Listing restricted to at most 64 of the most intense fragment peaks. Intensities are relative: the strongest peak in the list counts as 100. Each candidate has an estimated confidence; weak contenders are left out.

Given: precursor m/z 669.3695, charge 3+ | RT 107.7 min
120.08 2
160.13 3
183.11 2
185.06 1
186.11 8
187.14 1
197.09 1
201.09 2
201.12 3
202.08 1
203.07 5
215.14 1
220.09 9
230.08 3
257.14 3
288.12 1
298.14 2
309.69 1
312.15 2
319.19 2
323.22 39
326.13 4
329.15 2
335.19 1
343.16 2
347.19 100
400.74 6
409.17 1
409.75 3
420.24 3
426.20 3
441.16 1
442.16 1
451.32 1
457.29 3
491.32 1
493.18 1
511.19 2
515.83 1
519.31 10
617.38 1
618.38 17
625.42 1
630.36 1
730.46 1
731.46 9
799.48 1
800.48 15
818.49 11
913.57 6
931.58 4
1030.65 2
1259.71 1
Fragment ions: 220.09: y2 +SN, 420.24: b1 +[+304.2071]-D, 519.31: b2 +V, 618.38: b3 +V, 731.46: b4 +L, 818.49: b5 +S, 931.58: b6 +I, 1030.65: b7 +V, 1259.71: b9 +ND, 202.08: y2-H2O, 203.07: y2-NH3, 800.48: b5-H2O, 913.57: b6-H2O, 491.32: a2, 288.12: int AES, 329.15: int VND, 343.16: int NDL
Peptide call: [+304.2071]-DVVLSIVNDLTIAESN (confidence 99%)
Molecular formula: C81[13C]7H149N19[15N]2O31
Theoretical neutral mass: 2005.0904 Da
Precursor error: -1.9 ppm
Share of listed intensity explained: 32%
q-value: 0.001
From protein: Collagen alpha-3(VI) chain (COL6A3, P12111)
Protein positions: 2423-2438
Measured neutral mass: 2005.087 Da
Termini: one end was not made by the enzyme

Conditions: The sample originates from Homo sapiens. Proteins were subjected to digestion with trypsin. Which instrument and fragmentation? Orbitrap Exploris 480 and HCD.